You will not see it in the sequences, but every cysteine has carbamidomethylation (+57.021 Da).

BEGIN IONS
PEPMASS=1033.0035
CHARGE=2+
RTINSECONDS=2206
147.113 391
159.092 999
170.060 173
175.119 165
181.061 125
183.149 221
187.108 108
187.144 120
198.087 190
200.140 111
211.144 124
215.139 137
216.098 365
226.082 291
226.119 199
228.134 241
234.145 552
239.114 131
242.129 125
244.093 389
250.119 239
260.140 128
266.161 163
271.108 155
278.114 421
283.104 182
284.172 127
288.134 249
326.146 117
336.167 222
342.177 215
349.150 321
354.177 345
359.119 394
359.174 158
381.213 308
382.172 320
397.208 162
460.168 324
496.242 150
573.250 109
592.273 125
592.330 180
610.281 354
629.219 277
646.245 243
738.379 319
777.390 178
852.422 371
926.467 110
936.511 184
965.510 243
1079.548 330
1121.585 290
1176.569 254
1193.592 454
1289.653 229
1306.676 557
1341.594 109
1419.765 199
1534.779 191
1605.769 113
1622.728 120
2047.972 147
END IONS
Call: WTNEDILNNINKNDFSK
Assignment confidence: secure
Mods: none
Molecular formula: C90H137N25O31
Calculated monoisotopic mass: 2063.9912 Da
Error: +0.6 ppm
Intensity explained: 61%
Cleavages seen: 14 of 16
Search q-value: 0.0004
Protein: Mediator of RNA polymerase II transcription subunit 18, putative (PF3D7_1213200, Q8I5S3)
Residues: 39-55
Protein's organism: Plasmodium falciparum
Measured neutral mass: 2063.992 Da
Residues whose order the peaks leave open: W1-T2, N3-E4
Assigned peaks: {"y1": 147.113, "Imm-W": 159.092, "internal-TN-H2O": 198.087, "internal-LN-CO": 200.140, "internal-TN": 216.098, "internal-NE-H2O": 226.082, "internal-LN": 228.134, "y2": 234.145, "internal-NE": 244.093, "a2": 260.140, "b2": 288.134, "internal-LNN": 342.177, "internal-NED": 359.119, "y3": 381.213, "internal-TNED": 460.168, "y4": 496.242, "y5-H2O": 592.273, "y5": 610.281, "b5-NH3": 629.219, "b5": 646.245, "y6": 738.379, "y7": 852.422, "y8": 965.510, "y9": 1079.548, "y10-NH3": 1176.569, "y10": 1193.592, "y11-NH3": 1289.653, "y11": 1306.676, "y12": 1419.765, "y13": 1534.779}

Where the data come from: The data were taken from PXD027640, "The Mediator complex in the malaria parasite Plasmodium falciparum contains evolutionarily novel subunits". Derived from Plasmodium falciparum 3D7. Recorded for this sample: strain: 3D7; genotype: PfMed31 HA-tagged; treatment: bait: PfMed31-HA. For digestion, trypsin was used. The instrument used was Q Exactive.